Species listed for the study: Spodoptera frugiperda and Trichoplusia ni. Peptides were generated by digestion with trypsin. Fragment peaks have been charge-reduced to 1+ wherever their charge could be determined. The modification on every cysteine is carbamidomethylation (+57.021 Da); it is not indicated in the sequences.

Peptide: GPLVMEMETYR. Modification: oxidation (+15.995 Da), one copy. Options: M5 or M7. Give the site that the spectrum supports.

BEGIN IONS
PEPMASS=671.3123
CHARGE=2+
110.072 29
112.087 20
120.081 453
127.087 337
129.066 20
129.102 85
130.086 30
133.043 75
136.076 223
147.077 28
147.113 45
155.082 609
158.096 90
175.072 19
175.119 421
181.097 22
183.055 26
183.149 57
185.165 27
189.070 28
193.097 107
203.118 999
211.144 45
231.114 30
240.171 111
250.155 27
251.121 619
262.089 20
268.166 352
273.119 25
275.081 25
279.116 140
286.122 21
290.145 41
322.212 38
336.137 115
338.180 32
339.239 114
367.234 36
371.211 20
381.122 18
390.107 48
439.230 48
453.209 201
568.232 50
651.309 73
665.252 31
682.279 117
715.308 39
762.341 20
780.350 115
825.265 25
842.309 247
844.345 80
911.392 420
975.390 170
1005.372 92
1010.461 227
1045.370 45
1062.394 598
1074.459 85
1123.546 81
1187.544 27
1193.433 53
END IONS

y(5) at 715.308 and y(6) at 844.345 will fit M7 but will not fit M5. The answer is M7, corresponding to GPLVMEM(+15.99)ETYR.

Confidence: 99%
Identified fragments: 112.087 imm(R-NH3); 127.087 a(2); 136.076 imm(Y); 155.082 b(2); 175.119 y(1); 240.171 a(3); 250.155 b(3)-H2O; 268.166 b(3); 338.180 y(2); 339.239 a(4); 367.234 b(4); 439.230 y(3); 651.309 y(5)-CH4SO; 715.308 y(5); 780.350 y(6)-CH4SO; 844.345 y(6); 911.392 y(7)-CH4SO; 975.390 y(7); 1010.461 y(8)-CH4SO; 1074.459 y(8); 1123.546 y(9)-CH4SO; 1187.544 y(9)